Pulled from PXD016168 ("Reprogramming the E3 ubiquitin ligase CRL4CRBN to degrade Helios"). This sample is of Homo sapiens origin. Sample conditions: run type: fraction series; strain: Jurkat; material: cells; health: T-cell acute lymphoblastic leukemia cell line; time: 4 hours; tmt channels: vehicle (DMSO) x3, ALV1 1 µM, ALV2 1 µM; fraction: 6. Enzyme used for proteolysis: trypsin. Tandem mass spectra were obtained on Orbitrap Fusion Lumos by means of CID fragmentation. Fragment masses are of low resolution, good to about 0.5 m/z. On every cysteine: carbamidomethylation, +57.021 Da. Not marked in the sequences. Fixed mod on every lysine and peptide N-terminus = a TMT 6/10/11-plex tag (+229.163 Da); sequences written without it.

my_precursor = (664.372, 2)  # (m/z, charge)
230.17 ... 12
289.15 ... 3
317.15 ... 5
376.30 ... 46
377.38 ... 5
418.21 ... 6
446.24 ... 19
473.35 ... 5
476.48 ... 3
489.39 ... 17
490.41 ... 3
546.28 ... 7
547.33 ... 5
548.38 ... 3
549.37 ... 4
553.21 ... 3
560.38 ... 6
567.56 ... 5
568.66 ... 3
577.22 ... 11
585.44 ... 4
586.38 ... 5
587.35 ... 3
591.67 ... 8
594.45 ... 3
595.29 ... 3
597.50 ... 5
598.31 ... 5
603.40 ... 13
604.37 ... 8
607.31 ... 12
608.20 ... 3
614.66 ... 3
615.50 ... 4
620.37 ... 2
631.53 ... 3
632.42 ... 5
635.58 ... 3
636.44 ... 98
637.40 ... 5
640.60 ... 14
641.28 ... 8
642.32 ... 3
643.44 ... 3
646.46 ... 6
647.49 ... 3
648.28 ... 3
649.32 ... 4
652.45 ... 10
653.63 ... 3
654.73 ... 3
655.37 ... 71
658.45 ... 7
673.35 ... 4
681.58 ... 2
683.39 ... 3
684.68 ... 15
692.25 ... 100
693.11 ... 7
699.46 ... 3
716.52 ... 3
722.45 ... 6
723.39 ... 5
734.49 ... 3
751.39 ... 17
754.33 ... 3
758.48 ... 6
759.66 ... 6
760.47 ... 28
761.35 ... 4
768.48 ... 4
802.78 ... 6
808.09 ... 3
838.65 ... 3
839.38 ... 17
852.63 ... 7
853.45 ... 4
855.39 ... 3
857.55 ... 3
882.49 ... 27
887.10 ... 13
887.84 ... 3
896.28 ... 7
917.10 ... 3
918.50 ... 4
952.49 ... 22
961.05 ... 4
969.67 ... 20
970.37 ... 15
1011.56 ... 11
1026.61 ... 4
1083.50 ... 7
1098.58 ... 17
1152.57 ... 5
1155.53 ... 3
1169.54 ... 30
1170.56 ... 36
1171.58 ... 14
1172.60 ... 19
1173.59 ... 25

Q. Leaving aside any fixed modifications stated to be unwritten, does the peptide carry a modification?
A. No, there is none to report.

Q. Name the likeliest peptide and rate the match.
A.
1) SEMDFLK: 0.99

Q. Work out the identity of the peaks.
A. 289.15 is a1, 317.15 is b1, 376.30 is y1, 377.38 is y1 iso1, 418.21 is a2, 446.24 is b2, 489.39 is y2, 490.41 is y2 iso1, 549.37 is a3, 577.22 is b3, 636.44 is y3, 637.40 is y3 iso1, 655.37 is precursor-H2O^2, 692.25 is b4, 693.11 is b4 iso1, 751.39 is y4, 839.38 is b5, 882.49 is y5, 952.49 is b6, 1011.56 is y6